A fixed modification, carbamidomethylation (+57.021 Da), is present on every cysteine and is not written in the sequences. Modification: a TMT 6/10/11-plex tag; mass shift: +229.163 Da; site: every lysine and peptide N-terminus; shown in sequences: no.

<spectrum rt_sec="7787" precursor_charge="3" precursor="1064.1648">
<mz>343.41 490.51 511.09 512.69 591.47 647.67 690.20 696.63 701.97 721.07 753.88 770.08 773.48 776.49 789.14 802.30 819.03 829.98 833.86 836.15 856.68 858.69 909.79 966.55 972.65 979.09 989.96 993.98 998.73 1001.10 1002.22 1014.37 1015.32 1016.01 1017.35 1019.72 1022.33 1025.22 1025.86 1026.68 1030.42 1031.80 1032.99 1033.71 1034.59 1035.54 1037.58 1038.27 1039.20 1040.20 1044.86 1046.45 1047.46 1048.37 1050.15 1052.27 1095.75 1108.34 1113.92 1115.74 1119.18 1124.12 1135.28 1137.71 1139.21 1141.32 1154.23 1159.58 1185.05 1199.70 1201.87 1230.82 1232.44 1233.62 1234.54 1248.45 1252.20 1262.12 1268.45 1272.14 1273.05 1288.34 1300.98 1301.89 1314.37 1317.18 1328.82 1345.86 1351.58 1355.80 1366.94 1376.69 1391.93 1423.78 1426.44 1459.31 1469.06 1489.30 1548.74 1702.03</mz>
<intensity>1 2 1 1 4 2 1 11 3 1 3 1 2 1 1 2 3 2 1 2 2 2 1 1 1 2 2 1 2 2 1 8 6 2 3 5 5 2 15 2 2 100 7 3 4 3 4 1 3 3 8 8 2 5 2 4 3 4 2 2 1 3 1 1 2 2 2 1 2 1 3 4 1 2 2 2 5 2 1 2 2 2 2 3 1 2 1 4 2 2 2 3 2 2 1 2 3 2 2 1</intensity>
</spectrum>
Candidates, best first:
  LFTPTNS[Phospho]QVEEEDKEEEENATGR [leaning]
  LFTPT[Phospho]NSQVEEEDKEEEENATGR [doubtful]
  LFT[Phospho]PTNSQVEEEDKEEEENATGR [doubtful]
Protein match: Rab11 family-interacting protein 5 (Rab11fip5, Q6ZQ33) | Position in protein: 919-941 | Precursor neutral mass: 3189.473 Da
Ion assignments, assuming the first:
1034.59 → y9
696.63 → y10++
753.88 → y11++
591.47 → b3
1017.35 → y9-NH3
1095.75 → y17-H3PO4++
1030.42 → b14-H3PO4++
1031.80 → p-H3PO4+++
1035.54 → y9 iso1

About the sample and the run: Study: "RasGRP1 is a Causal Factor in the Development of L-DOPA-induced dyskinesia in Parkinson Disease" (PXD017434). The sample under study is from Mus musculus. Sample details: material: striatum; treatment: L-DOPA; extract: phosphopeptide enrichment (Fe-NTA). Digestion: trypsin. How were the spectra acquired? On Orbitrap Fusion, using CID. Low-resolution MS/MS; allow 0.5 m/z on fragment masses.